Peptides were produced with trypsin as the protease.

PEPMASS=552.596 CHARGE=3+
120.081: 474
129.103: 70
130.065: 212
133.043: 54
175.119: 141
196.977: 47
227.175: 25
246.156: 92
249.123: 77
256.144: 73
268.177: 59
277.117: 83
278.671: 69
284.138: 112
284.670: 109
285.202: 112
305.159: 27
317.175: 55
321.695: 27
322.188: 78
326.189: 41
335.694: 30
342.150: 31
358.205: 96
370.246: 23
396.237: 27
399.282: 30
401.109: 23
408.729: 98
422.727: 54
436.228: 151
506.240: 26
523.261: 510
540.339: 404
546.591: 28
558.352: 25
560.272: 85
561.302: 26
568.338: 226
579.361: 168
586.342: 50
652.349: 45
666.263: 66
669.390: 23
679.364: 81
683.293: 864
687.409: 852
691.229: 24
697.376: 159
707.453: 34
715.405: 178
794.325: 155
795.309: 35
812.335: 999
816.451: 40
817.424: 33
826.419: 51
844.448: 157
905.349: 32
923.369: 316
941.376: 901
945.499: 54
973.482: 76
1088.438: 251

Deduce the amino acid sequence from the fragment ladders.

Since the precursor at m/z 552.596 has charge 3+, its neutral mass is 1654.766 Da.

y ladder (C-terminus first), start = water + proton (19.018):
y1 175.119: +156.101 = R
y2 322.188: +147.069 = F
y3 436.228: +114.040 = N
y4 523.261: +87.033 = S
y5 683.293: +160.032 = C(+57.02)
y6 812.335: +129.042 = E
y7 941.376: +129.041 = E
y8 1088.438: +147.062 = F
The whole peptide (MH+) lies 567.34 above the last y ion, matching a gap (residues unknown)

b ladder, starting at 1.007 for a proton, read from the N-terminus:
b2 285.202: +284.195 = tentatively K + R, order unknown
b4 568.338: +283.136 = tentatively P + W, order unknown
b5 715.405: +147.067 = F
b6 844.448: +129.043 = E
b7 973.482: +129.034 = E

The steps fix {284.195}{283.136}FEEC[Carbamidomethyl]SNFR, where a mass stands for residues that they leave open.

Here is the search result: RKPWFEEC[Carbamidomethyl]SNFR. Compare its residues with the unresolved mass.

284.195: RK, 284.196 by calculation
283.136: PW, 283.132 by calculation
Peptide mass: 1654.767 Da (calculated).

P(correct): 99%
Interpreted peaks:
| m/z | ion |
|---|---|
| 175.119 | y1 +R |
| 322.188 | y2 +F |
| 436.228 | y3 +N |
| 523.261 | y4 +S |
| 683.293 | y5 +C[Carbamidomethyl] |
| 342.150 | y5(2+) |
| 812.335 | y6 +E |
| 941.376 | y7 +E |
| 1088.438 | y8 +F |
| 285.202 | b2 +RK |
| 568.338 | b4 +PW |
| 284.670 | b4(2+) |
| 715.405 | b5 +F |
| 358.205 | b5(2+) |
| 844.448 | b6 +E |
| 422.727 | b6(2+) |
| 973.482 | b7 +E |
| 305.159 | y2-NH3 |
| 506.240 | y4-NH3 |
| 666.263 | y5-NH3 |
| 794.325 | y6-H2O |
| 795.309 | y6-NH3 |
| 923.369 | y7-H2O |
| 268.177 | b2-NH3 |
| 540.339 | a4 |
| 687.409 | a5 |
| 816.451 | a6 |
| 945.499 | a7 |
| 546.591 | parent-H2O(3+) |
| 249.123 | FE-CO internal |
| 256.144 | PW-CO internal |
| 277.117 | FE internal |
| 284.138 | PW internal |
| 120.081 | imm F |
| 133.043 | imm C(cam) |